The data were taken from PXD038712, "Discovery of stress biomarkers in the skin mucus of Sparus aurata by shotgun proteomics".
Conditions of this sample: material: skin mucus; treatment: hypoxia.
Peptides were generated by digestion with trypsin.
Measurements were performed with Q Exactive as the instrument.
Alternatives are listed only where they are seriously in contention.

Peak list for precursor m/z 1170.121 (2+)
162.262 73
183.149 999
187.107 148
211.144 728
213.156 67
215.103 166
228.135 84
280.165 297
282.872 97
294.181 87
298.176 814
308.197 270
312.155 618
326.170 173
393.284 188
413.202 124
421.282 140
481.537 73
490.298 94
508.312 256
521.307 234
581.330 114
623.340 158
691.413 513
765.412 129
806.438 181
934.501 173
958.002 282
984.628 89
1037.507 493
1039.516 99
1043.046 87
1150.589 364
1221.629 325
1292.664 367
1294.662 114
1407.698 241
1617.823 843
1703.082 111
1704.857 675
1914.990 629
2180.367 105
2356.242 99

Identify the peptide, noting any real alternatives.
DVPLPISPIDAALCGADGINLFK, very high, 99%

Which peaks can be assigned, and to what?
294.181 (y_2), 521.307 (y_4), 691.413 (y_6), 806.438 (y_7), 934.501 (y_9), 1037.507 (y_10), 1150.589 (y_11), 1221.629 (y_12), 1292.664 (y_13), 1407.698 (y_14), 1617.823 (y_16), 1704.857 (y_17), 1914.990 (y_19), 958.002 (y_19^2), 215.103 (b_2), 312.155 (b_3), 187.107 (a_2), 183.149 (PL-CO internal), 211.144 (PL internal), 228.135 (IN internal), 280.165 (PIS-H2O internal), 298.176 (PIS internal), 308.197 (PLP internal), 326.170 (PID internal), 413.202 (SPID internal), 421.282 (PLPI internal), 508.312 (PLPIS internal), 581.330 (PIDAAL internal), 623.340 (PISPID internal)